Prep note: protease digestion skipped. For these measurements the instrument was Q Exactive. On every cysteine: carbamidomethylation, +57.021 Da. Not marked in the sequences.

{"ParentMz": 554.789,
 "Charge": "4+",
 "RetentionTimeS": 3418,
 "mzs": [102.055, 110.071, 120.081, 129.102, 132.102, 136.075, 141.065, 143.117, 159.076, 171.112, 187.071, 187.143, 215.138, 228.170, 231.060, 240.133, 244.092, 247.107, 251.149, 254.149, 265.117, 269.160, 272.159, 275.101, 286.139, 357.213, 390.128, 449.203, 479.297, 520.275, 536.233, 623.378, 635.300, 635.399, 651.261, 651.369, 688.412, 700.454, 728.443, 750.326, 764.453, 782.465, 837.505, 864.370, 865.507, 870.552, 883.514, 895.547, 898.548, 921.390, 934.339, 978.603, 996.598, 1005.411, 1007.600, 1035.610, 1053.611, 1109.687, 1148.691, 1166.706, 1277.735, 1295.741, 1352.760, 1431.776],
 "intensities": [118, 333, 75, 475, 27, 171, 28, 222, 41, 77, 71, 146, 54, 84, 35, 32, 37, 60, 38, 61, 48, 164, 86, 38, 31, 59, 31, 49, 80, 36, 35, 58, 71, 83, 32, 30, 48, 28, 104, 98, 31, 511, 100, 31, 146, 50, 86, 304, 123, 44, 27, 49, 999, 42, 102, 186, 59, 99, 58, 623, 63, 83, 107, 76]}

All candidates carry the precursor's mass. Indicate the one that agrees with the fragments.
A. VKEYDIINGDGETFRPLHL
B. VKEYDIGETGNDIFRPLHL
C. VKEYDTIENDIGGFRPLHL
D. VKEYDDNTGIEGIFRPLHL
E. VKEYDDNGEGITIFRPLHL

The answer is E, VKEYDDNGEGITIFRPLHL.

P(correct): 0.99
Identified fragments: 132.102 -> y1, 269.160 -> y2, 479.297 -> y4, 635.399 -> y5, 782.465 -> y6, 895.547 -> y7, 996.598 -> y8, 1109.687 -> y9, 1166.706 -> y10, 1295.741 -> y11, 1352.760 -> y12, 228.170 -> b2, 357.213 -> b3, 520.275 -> b4, 635.300 -> b5, 750.326 -> b6, 864.370 -> b7, 921.390 -> b8, 251.149 -> y2-H2O, 1148.691 -> y10-H2O, 1277.735 -> y11-H2O, 143.117 -> int. GI-CO, 159.076 -> int. GE-CO, 171.112 -> int. GI, 187.071 -> int. GE, 187.143 -> int. IT-CO, 215.138 -> int. IT, 231.060 -> int. DD, 244.092 -> int. GEG, 254.149 -> int. GIT-H2O, 272.159 -> int. GIT, 536.233 -> int. KEYD, 102.055 -> imm E, 110.071 -> imm H, 120.081 -> imm F, 136.075 -> imm Y